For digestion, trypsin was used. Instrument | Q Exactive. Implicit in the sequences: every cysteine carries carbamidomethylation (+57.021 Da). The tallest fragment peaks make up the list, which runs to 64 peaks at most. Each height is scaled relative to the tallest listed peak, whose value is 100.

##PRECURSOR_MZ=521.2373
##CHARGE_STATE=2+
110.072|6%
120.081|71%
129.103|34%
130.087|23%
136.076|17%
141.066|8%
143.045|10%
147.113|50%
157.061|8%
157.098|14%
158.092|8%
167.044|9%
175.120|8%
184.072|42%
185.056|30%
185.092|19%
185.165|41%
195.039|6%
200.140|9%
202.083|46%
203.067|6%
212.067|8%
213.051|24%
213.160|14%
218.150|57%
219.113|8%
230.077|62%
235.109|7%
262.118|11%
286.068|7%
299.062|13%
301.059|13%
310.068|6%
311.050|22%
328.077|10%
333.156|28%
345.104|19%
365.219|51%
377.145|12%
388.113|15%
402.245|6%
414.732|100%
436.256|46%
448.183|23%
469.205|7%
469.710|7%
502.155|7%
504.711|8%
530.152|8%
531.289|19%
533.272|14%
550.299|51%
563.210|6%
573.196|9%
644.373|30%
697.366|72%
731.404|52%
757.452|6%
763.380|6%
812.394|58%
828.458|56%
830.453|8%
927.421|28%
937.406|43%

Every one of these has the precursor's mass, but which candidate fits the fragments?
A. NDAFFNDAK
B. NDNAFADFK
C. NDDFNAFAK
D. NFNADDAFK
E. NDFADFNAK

C. Matched b and y fragment ions: 6 for A, 4 for B, 10 for C, 4 for D and 8 for E.

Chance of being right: 99%
Matched peaks:
* 697.366 = y6
* 120.081 = Imm-F
* 230.077 = b2
* 812.394 = y7
* 218.150 = y2
* 365.219 = y3
* 550.299 = y5
* 147.113 = y1
* 202.083 = a2
* 436.256 = y4
* 129.103 = y1-18
* 333.156 = internal-FNA
* 927.421 = y8
* 213.051 = b2-17
* 448.183 = internal-DFNA
* 130.087 = y1-17
* 345.104 = b3
* 533.272 = y5-17
* 377.145 = internal-DFN
* 262.118 = internal-FN
* 328.077 = b3-17
* 200.140 = y2-18
* 212.067 = b2-18
* 219.113 = internal-AF